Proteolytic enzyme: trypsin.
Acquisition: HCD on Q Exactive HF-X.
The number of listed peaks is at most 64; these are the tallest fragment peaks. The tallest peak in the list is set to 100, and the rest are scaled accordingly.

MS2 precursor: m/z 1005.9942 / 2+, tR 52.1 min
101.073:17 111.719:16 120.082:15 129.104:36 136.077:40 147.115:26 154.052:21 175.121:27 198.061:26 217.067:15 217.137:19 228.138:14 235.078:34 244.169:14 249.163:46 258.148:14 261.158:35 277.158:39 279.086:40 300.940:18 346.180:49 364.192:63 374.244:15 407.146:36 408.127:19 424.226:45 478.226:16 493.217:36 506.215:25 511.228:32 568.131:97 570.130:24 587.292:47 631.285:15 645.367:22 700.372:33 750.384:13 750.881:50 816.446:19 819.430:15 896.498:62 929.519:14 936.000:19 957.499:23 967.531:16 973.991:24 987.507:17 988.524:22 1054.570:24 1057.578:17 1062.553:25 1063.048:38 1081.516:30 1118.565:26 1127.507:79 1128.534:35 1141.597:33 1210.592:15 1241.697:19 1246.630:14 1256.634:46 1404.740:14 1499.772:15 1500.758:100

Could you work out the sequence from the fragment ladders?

Taking the precursor at m/z 1005.9942 with its charge of 2+, we get a neutral mass of 2009.974 Da.

With water plus a proton (19.018) as the starting point, the y ladder from the C-terminus reads:
y1 147.115: +128.097 = K
y2 261.158: +114.043 = N
y3 424.226: +163.068 = Y
y4 587.292: +163.066 = Y
y5 700.372: +113.080 = L/I
y7 896.498: +196.126 = possibly P + V (order not shown)
y8 967.531: +71.033 = A
y9 1054.570: +87.039 = S
y10 1141.597: +87.027 = S
y11 1256.634: +115.037 = maybe D
y13 1500.758: +244.124 = possibly F + P, or L/I + M (order not shown)
From the last y ion to the intact peptide (MH+): 510.22 = residues not identified by this step

b series, reading in from the N-terminus, initial value a proton (1.007):
b2 277.158: +276.151 = possibly L/I + Y (order not shown)
b3 364.192: +87.034 = S
b4 511.228: +147.036 = M(+15.99)

From these steps alone: (276.151 Da)SM[Oxidation](244.124 Da)(115.037 Da)SSA(196.126 Da)LYYNK. Leu and Ile weigh the same, so both are written L.

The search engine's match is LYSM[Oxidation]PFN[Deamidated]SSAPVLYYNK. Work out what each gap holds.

276.151 = LY (calculated 276.147)
244.124 = PF (calculated 244.121)
115.037 = N[Deamidated] (calculated 115.027)
196.126 = PV (calculated 196.121)
Total: 2009.944 Da calculated, 2009.974 Da from the precursor.

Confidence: 99%
Identified fragments:
  147.115 y1
  261.158 y2
  424.226 y3
  587.292 y4
  700.372 y5
  896.498 y7
  967.531 y8
  1054.570 y9
  1141.597 y10
  1256.634 y11
  1500.758 y13
  750.881 y13++
  277.158 b2
  364.192 b3
  511.228 b4
  129.104 y1-H2O
  346.180 b3-H2O
  493.217 b4-H2O
  249.163 a2
  973.991 parent-CH4SO++
  217.067 internal SM[Oxidation]-H2O
  235.078 internal SM[Oxidation]
  120.082 F immonium
  136.077 Y immonium